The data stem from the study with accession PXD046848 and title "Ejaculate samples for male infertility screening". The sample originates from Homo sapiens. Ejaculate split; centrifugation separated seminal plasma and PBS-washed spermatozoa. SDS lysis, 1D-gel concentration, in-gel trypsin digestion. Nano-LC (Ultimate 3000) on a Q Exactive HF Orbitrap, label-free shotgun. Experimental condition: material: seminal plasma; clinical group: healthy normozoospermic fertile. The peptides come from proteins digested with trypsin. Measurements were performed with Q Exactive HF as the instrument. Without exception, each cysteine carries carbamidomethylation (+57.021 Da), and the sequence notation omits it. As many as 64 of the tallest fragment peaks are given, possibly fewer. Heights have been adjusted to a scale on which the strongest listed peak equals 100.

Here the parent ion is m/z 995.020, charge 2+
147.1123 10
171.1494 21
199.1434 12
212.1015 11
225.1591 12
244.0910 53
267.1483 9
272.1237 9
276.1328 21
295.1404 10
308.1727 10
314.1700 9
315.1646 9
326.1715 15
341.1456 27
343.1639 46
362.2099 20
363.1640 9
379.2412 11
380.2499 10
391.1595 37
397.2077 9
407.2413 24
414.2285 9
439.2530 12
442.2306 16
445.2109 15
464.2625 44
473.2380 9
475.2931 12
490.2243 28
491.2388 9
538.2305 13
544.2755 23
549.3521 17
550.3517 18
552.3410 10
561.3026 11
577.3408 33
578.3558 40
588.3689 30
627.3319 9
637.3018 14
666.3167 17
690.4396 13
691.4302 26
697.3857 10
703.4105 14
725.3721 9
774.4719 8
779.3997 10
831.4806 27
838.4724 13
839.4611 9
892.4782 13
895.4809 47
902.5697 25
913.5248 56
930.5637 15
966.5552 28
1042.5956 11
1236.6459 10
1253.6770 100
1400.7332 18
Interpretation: VVDGAFFPNEPLDLLSQK (0.99)
Modified residues: none
Calculated monoisotopic mass: 1988.0255 Da
Bond coverage: 12 of 17
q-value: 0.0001
Protein match: Carboxylesterase 5A (CES5A, Q6NT32)
Position in protein: 313-330
Residues whose order the peaks leave open: G4-A5, P8-N9, P11-L12, S16-Q17
Peak labels:
y1+ 147.1123
y3+ 362.2099
y4+ 475.2931
y5+ 588.3689
y6+ 703.4105
y8+ 913.5248
y9+ 1042.5956
y11+ 1253.6770
y11++ 627.3319
y12+ 1400.7332
b2+ 199.1434
b3+ 314.1700
b5+ 442.2306
y11-NH3+ 1236.6459
a2+ 171.1494
internal DGA 244.0910
internal VDG 272.1237
internal GAF 276.1328
internal PLD 326.1715
internal PNE 341.1456
internal DGAF 391.1595
internal PLDL 439.2530
internal PLDLL 552.3410